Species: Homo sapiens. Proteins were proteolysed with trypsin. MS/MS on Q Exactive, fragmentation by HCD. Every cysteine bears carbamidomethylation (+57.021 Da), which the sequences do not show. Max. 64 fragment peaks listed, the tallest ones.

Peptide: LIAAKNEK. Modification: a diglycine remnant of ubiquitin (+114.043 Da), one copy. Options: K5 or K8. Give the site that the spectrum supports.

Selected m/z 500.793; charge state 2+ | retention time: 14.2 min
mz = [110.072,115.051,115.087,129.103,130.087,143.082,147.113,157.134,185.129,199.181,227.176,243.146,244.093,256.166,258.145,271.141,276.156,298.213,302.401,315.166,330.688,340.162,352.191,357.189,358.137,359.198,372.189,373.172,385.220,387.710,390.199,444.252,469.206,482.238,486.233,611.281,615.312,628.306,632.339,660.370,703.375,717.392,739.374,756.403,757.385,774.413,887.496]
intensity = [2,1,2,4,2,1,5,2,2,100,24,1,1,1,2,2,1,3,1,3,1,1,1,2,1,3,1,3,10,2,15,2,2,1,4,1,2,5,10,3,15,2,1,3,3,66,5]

Looking at y1 at 147.113 and y2 at 276.156, the match is with K5, not with K8. The position is K5, as in LIAAK(+114.04)NEK.

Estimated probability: 0.99
Ions assigned: 115.087: int. AA-CO, 129.103: y1-H2O, 130.087: y1-NH3, 143.082: int. AA, 147.113: y1, 157.134: int. IA-CO, 185.129: int. IA, 199.181: a2, 227.176: b2, 244.093: int. NE, 256.166: int. IAA, 258.145: y2-H2O, 276.156: y2, 298.213: b3, 352.191: y5 2+, 357.189: int. K(+114.04)N, 372.189: y3-H2O, 373.172: y3-NH3, 385.220: int. AAK(+114.04), 387.710: y6 2+, 390.199: y3, 444.252: y7 2+, 486.233: int. K(+114.04)NE, 615.312: y4-NH3, 632.339: y4, 703.375: y5, 756.403: y6-H2O, 757.385: y6-NH3, 774.413: y6, 887.496: y7